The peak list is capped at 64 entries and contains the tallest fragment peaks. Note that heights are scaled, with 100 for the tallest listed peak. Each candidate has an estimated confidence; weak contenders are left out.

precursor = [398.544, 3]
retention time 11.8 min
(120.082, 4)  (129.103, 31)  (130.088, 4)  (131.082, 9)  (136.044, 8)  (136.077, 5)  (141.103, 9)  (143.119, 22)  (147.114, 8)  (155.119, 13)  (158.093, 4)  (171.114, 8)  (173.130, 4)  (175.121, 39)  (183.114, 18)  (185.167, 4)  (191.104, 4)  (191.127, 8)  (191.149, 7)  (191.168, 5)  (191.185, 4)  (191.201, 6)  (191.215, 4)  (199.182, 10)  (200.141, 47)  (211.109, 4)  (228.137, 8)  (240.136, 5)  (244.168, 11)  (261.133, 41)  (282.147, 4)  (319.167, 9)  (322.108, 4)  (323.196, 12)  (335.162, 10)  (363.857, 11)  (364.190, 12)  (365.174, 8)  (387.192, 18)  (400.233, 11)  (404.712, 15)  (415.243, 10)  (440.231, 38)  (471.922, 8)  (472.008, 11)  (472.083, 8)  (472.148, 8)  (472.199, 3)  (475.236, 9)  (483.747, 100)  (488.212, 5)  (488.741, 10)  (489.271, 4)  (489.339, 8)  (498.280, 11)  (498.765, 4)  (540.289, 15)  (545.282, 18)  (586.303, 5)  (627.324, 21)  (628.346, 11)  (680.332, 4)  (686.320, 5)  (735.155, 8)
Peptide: NLSAM[+31.9898]NVTRR
Conf.: 0.90
Alternatives: none in contention
Monoisotopic mass: 1192.5983 Da; Explained intensity: 38%; Bonds covered: 6 of 9; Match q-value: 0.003; Protein match: Structure-specific endonuclease subunit SLX4 (SLX4, Q8IY92); Position in protein: 302-311; Protein's organism: Homo sapiens; Order taken from the database: N6-R9
Peak assignments:
(120.082, 4)(?)  (129.103, 31)(?)  (130.088, 4)(?)  (131.082, 9)(?)  (136.044, 8)(?)  (136.077, 5)(?)  (141.103, 9)(?)  (143.119, 22)(?)  (147.114, 8)(?)  (155.119, 13)(?)  (158.093, 4)(y1-NH3)  (171.114, 8)(?)  (173.130, 4)(?)  (175.121, 39)(y1)  (183.114, 18)(?)  (185.167, 4)(?)  (191.104, 4)(?)  (191.127, 8)(?)  (191.149, 7)(?)  (191.168, 5)(?)  (191.185, 4)(?)  (191.201, 6)(?)  (191.215, 4)(?)  (199.182, 10)(?)  (200.141, 47)(a2)  (211.109, 4)(b2-NH3)  (228.137, 8)(b2)  (240.136, 5)(?)  (244.168, 11)(?)  (261.133, 41)(?)  (282.147, 4)(?)  (319.167, 9)(?)  (322.108, 4)(internal-SAM[+31.9898])  (323.196, 12)(y5(2+))  (335.162, 10)(?)  (363.857, 11)(?)  (364.190, 12)(?)  (365.174, 8)(?)  (387.192, 18)(?)  (400.233, 11)(?)  (404.712, 15)(y6(2+))  (415.243, 10)(y3-NH3)  (440.231, 38)(y7(2+))  (471.922, 8)(?)  (472.008, 11)(?)  (472.083, 8)(?)  (472.148, 8)(?)  (472.199, 3)(?)  (475.236, 9)(y8-NH3(2+))  (483.747, 100)(y8(2+))  (488.212, 5)(?)  (488.741, 10)(?)  (489.271, 4)(?)  (489.339, 8)(?)  (498.280, 11)(?)  (498.765, 4)(?)  (540.289, 15)(y9(2+))  (545.282, 18)(?)  (586.303, 5)(?)  (627.324, 21)(?)  (628.346, 11)(?)  (680.332, 4)(?)  (686.320, 5)(?)  (735.155, 8)(?)

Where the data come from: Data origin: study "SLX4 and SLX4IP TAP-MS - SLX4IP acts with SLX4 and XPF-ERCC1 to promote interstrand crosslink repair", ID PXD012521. Species sampled: Homo sapiens. Enzyme used for proteolysis: trypsin. These are HCD spectra acquired on Q Exactive.